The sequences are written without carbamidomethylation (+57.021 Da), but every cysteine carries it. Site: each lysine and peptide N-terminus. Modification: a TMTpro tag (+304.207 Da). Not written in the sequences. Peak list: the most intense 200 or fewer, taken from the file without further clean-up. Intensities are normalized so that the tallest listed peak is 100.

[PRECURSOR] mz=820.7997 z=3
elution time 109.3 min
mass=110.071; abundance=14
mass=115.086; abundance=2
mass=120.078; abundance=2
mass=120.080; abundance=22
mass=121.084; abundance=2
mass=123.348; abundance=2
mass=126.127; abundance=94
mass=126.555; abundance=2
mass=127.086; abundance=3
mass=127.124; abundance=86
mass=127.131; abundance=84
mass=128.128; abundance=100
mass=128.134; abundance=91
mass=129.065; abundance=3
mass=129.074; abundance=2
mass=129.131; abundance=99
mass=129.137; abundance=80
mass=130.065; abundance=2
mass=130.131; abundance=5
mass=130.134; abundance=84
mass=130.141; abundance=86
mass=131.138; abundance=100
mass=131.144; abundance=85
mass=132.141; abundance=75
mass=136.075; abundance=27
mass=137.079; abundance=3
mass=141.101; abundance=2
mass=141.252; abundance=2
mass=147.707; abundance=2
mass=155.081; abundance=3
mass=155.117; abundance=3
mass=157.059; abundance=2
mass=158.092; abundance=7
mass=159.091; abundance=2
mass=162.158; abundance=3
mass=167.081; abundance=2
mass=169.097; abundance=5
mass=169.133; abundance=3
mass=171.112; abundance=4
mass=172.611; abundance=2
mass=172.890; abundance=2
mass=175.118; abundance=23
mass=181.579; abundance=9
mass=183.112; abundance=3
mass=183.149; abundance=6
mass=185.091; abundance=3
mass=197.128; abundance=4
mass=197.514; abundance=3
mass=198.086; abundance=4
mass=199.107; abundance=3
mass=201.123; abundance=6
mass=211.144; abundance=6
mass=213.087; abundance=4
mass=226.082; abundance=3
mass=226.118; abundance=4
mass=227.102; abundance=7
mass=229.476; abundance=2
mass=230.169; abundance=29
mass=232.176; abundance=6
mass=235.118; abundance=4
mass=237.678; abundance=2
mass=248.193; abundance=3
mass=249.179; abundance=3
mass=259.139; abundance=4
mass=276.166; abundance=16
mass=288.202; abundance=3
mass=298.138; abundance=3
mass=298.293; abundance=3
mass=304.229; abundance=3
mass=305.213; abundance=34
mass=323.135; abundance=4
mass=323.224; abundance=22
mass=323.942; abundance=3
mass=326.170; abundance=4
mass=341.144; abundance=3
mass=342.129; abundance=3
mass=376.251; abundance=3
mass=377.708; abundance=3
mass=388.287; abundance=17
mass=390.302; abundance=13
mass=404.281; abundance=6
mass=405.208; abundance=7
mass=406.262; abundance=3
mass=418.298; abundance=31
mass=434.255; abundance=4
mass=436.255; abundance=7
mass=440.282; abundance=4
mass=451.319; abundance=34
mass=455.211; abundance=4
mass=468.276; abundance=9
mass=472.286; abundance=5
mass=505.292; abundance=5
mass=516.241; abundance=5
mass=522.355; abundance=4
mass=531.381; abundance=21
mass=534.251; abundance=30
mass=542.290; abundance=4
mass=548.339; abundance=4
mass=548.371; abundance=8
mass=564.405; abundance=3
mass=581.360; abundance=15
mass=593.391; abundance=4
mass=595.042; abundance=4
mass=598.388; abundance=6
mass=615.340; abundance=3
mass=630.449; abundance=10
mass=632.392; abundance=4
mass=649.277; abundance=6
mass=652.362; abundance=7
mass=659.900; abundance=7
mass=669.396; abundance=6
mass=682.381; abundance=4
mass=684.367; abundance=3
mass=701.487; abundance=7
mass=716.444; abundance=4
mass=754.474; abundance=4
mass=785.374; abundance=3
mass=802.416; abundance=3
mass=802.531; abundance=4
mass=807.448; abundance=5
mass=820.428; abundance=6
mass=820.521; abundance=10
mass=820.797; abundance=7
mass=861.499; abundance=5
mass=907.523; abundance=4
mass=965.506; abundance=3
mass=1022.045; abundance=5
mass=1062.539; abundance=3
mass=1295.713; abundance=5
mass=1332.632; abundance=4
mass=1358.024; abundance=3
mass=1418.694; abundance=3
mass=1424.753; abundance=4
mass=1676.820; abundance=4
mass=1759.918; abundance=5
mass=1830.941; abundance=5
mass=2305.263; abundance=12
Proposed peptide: LLVATAYETLKDEETR [confident, 99%]
Mods: only the fixed ones
Formula: C97[13C]14H184N22[15N]4O35
Precursor error: +0.2 ppm
Matched intensity: 72%
Cleavages seen: 12 of 15
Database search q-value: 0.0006
Organism: Mus musculus
Measured neutral mass: 2459.377 Da
Termini: one end was not made by the enzyme
Labelled peaks: 131.14 reporter; 128.13 reporter; 129.13 reporter; 126.13 reporter; 128.13 reporter; 127.12 reporter; 130.14 reporter; 131.14 reporter; 130.13 reporter; 127.13 reporter; 129.14 reporter; 132.14 reporter; 305.21 cleaved tag; 418.30 b1; 534.25 y4; 136.08 Imm-Y; 175.12 y1; 531.38 b2; 276.17 y2; 390.30 a1; 630.45 b3; 701.49 b4; 820.80 prec+++; 405.21 y3; 158.09 y1-NH3; 649.28 y5; 1830.94 y13; 130.13 reporter; 1022.05 y15++; 516.24 y4-H2O; 1295.71 y8; 802.53 b5; 1424.75 y9; 259.14 y2-NH3; 965.51 y14++; 137.08 Imm-Y isotope

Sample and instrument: Species of origin: Mus musculus. The proteins underwent trypsin digestion. Tandem mass spectra were obtained on Orbitrap Fusion Lumos.